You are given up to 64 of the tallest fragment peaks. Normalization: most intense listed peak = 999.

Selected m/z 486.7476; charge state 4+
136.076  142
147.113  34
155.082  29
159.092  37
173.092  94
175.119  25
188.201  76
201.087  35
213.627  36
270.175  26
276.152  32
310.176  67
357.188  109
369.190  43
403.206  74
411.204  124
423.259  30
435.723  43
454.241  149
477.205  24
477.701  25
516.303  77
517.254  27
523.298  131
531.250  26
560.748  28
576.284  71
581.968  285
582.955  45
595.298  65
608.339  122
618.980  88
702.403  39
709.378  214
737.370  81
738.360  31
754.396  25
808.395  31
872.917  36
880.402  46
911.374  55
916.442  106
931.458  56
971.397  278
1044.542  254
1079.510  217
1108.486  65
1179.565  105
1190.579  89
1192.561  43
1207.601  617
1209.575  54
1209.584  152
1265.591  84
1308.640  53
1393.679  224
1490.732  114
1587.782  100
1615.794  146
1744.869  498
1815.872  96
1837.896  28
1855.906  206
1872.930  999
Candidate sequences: not identified
Measured neutral mass: 1942.961 Da

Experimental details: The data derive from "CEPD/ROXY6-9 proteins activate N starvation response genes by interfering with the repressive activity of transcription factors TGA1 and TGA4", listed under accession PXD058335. The sample is from Arabidopsis thaliana. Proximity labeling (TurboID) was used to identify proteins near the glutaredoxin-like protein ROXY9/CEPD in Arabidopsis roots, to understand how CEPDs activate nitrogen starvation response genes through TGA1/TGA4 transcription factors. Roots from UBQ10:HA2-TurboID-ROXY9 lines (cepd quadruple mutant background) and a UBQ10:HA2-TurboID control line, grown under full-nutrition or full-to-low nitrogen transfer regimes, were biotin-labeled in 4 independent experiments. Sample conditions: strain: Col-0; material: root; treatment: biotin 150 µM, 1 h; extract: streptavidin pull-down of biotinylated proteins. For digestion, trypsin was used. Instrument | Q Exactive HF. Note that fragments of known charge are reported as if singly charged.